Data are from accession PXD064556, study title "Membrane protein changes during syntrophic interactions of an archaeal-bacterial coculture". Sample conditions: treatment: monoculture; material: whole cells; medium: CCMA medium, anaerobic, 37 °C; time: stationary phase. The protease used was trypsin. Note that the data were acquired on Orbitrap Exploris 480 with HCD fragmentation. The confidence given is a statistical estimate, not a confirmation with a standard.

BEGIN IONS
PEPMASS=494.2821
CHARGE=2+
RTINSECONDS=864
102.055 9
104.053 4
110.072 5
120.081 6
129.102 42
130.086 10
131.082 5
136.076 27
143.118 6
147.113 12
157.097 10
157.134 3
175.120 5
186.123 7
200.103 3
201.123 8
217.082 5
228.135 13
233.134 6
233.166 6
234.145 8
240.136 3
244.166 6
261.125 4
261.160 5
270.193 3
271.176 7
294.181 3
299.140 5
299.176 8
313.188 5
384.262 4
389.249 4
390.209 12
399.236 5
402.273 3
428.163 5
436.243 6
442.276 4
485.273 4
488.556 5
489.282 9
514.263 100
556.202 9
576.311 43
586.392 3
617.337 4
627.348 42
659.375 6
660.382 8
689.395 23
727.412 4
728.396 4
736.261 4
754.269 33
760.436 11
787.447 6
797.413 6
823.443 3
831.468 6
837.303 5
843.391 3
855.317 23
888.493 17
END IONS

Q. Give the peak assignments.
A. 129.102: a2; 157.097: b2; 175.120: y1; 200.103: int. GAA; 228.135: b3; 271.176: a4; 299.176: b4; 313.188: int. GAAI; 390.209: y4; 436.243: y10-17(2+); 485.273: prec-18(2+); 489.282: y5; 576.311: y6; 689.395: y7; 760.436: y8; 831.468: y9; 888.493: y10

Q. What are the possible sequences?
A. VGAAISVGASR [99%]